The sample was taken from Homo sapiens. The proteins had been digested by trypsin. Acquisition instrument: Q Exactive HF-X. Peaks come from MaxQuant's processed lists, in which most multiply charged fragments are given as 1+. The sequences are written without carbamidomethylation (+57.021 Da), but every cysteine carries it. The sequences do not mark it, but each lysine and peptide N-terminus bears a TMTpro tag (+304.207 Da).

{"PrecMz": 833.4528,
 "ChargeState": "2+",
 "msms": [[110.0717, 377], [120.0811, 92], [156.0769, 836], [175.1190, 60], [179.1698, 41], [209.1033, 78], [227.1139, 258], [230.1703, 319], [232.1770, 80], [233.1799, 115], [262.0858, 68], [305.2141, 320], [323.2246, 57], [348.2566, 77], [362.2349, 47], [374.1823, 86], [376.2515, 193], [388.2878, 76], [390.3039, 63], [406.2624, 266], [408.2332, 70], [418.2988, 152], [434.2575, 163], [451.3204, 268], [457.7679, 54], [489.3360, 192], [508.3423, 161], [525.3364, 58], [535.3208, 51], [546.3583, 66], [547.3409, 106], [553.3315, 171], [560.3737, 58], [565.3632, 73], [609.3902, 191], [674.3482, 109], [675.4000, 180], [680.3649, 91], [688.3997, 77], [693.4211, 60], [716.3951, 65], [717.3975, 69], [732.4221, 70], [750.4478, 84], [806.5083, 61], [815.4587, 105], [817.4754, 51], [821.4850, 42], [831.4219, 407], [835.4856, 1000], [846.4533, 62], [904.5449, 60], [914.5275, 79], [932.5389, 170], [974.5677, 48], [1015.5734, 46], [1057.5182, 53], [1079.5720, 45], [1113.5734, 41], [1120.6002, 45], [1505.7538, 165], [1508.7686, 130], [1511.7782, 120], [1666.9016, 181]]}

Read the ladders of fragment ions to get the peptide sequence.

Precursor (2+) at m/z 833.4528: neutral mass 1664.891 Da.

y fragments, read from the C-terminus, starting with one water and one proton (19.018):
y1 451.3204: +432.3026 = K(+304.21)
y2 508.3423: +57.0219 = G
y3 609.3902: +101.0479 = T
y5 835.4856: +226.0954 = a mass that would fit E + P
y7 1113.5734: +278.0878 = a mass that would fit D + Y, or M + M(+15.99)
Whole peptide (MH+) minus the last y ion: 552.32 = a mass that would fit F + T, after taking off the terminal +304.21

b series, reading in from the N-terminus, initial value a proton (1.007):
b1 406.2624: +405.2551 = T with the terminal +304.21
b2 553.3315: +147.0691 = F
b3 716.3951: +163.0636 = Y
b4 831.4219: +115.0268 = D
b6 1057.5182: +226.0963 = a mass that would fit E + P
Interval from the last b ion to the full peptide (MH+ less H2O): 590.37 = a stretch that the mass alone does not identify

Putting the steps together: TFYD[gap 226.0963]TGK. This is not a full sequence.

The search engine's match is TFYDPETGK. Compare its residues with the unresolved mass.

226.0963: PE, 226.095 by calculation
Its calculated mass is 1664.891 Da, and the precursor gives 1664.891.

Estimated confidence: 0.99
Ion assignments: 120.08: immonium F, 305.21: tag ion, 406.26: b1, 451.32: y1, 508.34: y2, 525.34: a2, 535.32: b2-H2O, 553.33: b2, 609.39: y3, 688.40: a3, 716.40: b3, 817.48: y5-H2O, 831.42: b4, 835.49: y5, 1057.52: b6, 1113.57: y7